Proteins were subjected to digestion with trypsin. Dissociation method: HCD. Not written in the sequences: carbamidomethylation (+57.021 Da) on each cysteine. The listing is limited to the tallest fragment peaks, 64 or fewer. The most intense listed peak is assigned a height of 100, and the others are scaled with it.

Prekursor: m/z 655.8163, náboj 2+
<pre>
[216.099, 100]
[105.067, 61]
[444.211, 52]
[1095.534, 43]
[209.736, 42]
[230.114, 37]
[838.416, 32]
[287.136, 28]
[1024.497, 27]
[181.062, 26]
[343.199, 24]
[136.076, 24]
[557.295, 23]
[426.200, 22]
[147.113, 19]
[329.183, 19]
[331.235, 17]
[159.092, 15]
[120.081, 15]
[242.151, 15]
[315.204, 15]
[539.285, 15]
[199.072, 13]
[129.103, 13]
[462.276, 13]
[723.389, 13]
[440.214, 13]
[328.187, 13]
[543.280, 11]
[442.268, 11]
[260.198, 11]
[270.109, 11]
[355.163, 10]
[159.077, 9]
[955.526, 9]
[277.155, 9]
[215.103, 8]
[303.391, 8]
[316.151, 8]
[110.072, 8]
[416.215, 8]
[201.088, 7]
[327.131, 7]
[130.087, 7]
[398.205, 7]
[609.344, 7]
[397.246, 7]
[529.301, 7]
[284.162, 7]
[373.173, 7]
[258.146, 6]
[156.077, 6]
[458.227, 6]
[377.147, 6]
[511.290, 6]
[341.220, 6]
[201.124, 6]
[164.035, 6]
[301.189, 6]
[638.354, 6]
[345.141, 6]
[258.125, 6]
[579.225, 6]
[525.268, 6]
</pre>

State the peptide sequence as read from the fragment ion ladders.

Neutral precursor mass: 1309.618 Da, from m/z 655.8163 at charge 2+.

y series, read from the C-terminus, starting from water plus a proton (19.018):
y1 147.113: +128.095 = K
y2 260.198: +113.085 = L/I
y3 331.235: +71.037 = A
y4 462.276: +131.041 = M
y5 609.344: +147.068 = F
y6 723.389: +114.045 = N
y7 838.416: +115.027 = D
y8 1024.497: +186.081 = W
y9 1095.534: +71.037 = A
How far from the last y ion to MH+? 215.09 = perhaps N + T, or Q + S (order unknown)

Stepping through the b ions from the N-terminus, beginning from a proton (1.007):
b2 216.099: +215.092 = perhaps N + T, or Q + S (order unknown)
b3 287.136: +71.037 = A

These steps get as far as <gap 215.092>AWDNFMALK, leaving the gaps open. Each L may be isoleucine.

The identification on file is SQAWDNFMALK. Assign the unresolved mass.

- SQ: calculated 215.091, observed 215.092
Total: 1309.613 Da calculated, 1309.618 Da from the precursor.

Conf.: very high
Fragment matches:
y1: 147.113
y2: 260.198
y3: 331.235
y4: 462.276
y5: 609.344
y6: 723.389
y7: 838.416
y8: 1024.497
y9: 1095.534
b2: 216.099
b3: 287.136
y1-H2O: 129.103
y1-NH3: 130.087
b2-NH3: 199.072
b3-NH3: 270.109
internal DNF: 377.147
imm(F): 120.081
imm(W): 159.092